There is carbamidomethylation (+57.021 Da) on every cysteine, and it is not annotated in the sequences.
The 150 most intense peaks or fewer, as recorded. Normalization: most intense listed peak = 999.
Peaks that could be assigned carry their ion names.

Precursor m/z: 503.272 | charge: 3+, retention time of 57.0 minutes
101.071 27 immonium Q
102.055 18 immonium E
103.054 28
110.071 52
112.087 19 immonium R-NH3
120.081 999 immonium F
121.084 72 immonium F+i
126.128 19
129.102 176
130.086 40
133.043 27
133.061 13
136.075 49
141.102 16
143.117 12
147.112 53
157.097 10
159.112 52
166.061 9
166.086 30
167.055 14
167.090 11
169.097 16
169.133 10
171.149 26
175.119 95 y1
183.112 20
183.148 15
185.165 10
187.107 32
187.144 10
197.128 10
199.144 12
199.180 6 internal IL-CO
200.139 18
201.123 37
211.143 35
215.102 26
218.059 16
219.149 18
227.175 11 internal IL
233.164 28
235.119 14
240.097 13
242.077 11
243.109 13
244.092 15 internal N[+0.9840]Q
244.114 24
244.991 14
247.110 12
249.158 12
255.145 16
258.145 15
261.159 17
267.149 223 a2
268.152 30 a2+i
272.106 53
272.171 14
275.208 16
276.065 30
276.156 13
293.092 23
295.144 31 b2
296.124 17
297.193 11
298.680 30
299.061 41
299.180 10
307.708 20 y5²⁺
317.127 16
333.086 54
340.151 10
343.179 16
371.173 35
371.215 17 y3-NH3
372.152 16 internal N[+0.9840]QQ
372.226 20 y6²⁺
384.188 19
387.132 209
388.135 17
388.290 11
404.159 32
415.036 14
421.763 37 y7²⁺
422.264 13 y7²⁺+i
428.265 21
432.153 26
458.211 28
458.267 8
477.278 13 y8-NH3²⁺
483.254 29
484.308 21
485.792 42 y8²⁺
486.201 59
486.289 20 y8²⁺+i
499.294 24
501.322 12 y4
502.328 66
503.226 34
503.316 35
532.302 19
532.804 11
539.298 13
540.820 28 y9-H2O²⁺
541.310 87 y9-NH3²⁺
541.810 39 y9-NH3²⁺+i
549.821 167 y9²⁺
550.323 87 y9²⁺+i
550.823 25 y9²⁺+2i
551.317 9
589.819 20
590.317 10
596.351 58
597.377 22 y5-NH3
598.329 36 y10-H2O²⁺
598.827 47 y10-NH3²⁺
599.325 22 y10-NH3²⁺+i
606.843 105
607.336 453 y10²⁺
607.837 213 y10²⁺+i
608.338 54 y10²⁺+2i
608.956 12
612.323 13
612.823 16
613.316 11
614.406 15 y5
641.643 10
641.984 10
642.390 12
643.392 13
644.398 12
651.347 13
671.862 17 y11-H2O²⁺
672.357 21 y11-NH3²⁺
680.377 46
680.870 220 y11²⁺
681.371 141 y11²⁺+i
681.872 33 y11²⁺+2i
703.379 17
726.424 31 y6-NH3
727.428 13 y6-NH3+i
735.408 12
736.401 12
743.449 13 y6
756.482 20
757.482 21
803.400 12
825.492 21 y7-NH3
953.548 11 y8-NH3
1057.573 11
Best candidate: FFN[+0.9840]QQVEILGRR [98%]
Modified residues: deamidation on N3
Theoretical neutral mass: 1506.7943 Da
Share of listed intensity explained: 57%
Bonds covered: 9 of 11
Protein's organism: Homo sapiens
Measured neutral mass: 1506.794 Da

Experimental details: Biological source: Homo sapiens. Recorded for this sample: material: ejaculated spermatozoa. enzyme=trypsin. The data were collected using HCD fragmentation.